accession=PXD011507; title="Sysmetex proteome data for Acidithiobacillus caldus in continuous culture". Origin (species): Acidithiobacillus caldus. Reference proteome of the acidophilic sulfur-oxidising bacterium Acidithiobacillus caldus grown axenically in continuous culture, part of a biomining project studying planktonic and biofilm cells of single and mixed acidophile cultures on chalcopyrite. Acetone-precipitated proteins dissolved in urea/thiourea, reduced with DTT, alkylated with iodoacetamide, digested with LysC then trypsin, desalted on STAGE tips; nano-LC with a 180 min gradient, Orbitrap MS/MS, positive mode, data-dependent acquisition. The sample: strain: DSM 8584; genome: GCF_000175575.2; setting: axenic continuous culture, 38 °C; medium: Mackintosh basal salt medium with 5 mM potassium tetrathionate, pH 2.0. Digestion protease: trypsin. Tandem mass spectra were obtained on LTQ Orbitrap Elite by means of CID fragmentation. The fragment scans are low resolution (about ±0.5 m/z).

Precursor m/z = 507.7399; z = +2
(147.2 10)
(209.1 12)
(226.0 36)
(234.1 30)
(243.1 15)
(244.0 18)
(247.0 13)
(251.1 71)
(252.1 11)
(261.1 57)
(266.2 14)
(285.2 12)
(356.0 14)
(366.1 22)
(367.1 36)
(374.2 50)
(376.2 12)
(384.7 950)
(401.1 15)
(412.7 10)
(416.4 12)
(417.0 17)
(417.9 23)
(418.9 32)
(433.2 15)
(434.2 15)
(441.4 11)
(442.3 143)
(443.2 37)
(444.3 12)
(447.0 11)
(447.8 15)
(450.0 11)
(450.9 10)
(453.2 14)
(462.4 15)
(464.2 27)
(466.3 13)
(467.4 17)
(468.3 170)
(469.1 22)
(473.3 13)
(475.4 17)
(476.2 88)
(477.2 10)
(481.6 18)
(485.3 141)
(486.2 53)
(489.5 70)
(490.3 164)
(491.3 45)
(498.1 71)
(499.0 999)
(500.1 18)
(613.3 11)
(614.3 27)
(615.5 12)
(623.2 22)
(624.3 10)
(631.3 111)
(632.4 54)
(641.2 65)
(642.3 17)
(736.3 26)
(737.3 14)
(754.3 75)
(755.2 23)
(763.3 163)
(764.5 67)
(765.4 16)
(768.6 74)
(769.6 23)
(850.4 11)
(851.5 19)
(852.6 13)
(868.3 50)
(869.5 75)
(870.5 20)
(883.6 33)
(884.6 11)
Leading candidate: MDHQELNK - 99%
Modifications: none
Chemical formula: C41H67N13O15S
Theoretical neutral mass: 1013.4600 Da
Precursor mass error: +5.1 ppm
Share of listed intensity explained: 59%
Backbone bonds with an ion: 6 of 7
Source protein: Uncharacterized protein (BAE27_01000, A0A1E7YRZ1)
Species: Acidithiobacillus caldus
Explained peaks: 261.1 y2; 374.2 y3; 631.3 y5; 384.7 y6(2+); 442.3 y7(2+); 641.2 b5; 754.3 b6; 868.3 b7; 485.3 y4-H2O; 614.3 y5-NH3; 366.1 b3-H2O; 623.2 b5-H2O; 736.3 b6-H2O; 499.0 parent-H2O(2+); 624.3 b5-H2O iso1; 632.4 y5 iso1; 642.3 b5 iso1; 755.2 b6 iso1